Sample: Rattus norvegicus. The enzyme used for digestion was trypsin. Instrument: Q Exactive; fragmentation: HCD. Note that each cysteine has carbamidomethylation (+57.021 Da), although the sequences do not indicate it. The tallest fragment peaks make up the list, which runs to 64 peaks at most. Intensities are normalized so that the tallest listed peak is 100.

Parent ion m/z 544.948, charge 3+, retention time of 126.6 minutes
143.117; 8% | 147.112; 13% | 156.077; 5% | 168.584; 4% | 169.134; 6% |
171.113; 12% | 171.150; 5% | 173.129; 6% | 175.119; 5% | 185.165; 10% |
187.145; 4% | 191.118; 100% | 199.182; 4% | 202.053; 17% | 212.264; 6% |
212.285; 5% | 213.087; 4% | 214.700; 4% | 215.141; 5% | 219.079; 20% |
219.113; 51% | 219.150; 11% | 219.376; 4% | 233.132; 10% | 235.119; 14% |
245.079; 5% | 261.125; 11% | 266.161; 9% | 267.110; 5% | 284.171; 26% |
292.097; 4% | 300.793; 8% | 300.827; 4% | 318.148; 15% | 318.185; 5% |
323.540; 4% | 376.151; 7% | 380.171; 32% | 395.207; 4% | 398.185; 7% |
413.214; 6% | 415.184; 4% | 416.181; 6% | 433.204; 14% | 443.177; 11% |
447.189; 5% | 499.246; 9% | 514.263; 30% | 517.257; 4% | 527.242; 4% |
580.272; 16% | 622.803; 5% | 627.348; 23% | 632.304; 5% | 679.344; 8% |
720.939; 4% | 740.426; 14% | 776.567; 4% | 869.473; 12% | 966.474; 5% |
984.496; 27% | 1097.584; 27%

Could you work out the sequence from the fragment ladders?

Since the precursor at m/z 544.948 has charge 3+, its neutral mass is 1631.822 Da.

Starting from water plus a proton (19.018), the y series reads from the C-terminus:
y1 147.112: +128.094 = K
y2 284.171: +137.059 = H
y3 413.214: +129.043 = E
y4 514.263: +101.049 = T
y5 627.348: +113.085 = L/I
y6 740.426: +113.078 = L/I
y7 869.473: +129.047 = E
y8 984.496: +115.023 = D
y9 1097.584: +113.088 = L/I
MH+ exceeds the last y ion by 535.25, corresponding to a stretch of undetermined residues

b series, read from the N-terminus, beginning at a proton (1.007):
b2 219.113: +218.106 = a gap that may be A + F (this step gives no order)
b3 318.185: +99.072 = V

Given the precursor mass, the b ion at 318.185 and the y ion at 1097.584 break bonds that are 218.07 apart: a gap that may be A + M(+15.99), or M + S (this step gives no order)

What the steps support is (218.106 Da)V(218.07 Da)LDELLTEHK; they leave the rest open. Each L may be isoleucine.

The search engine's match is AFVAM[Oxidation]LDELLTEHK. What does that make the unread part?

AF accounts for the 218.106 gap (calc. 218.106).
AM[Oxidation] accounts for the 218.07 gap (calc. 218.073).
Peptide mass: 1631.823 Da (calculated).

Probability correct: 99%
Annotated peaks:
- int(VA-CO), 143.117
- y1, 147.112
- int(VA), 171.113
- int(LT-CO), 187.145
- a2, 191.118
- int(LT), 215.141
- int(AM[Oxidation]), 219.079
- b2, 219.113
- int(M[Oxidation]L-CO), 233.132
- int(DE), 245.079
- int(M[Oxidation]L), 261.125
- y2-H2O, 266.161
- int(EH), 267.110
- y2, 284.171
- int(VAM[Oxidation]), 318.148
- b3, 318.185
- int(M[Oxidation]LD), 376.151
- y3-H2O, 395.207
- y3, 413.214
- int(AM[Oxidation]LD), 447.189
- y4, 514.263
- y10++, 622.803
- y5, 627.348
- y6, 740.426
- y7, 869.473
- y8-H2O, 966.474
- y8, 984.496
- y9, 1097.584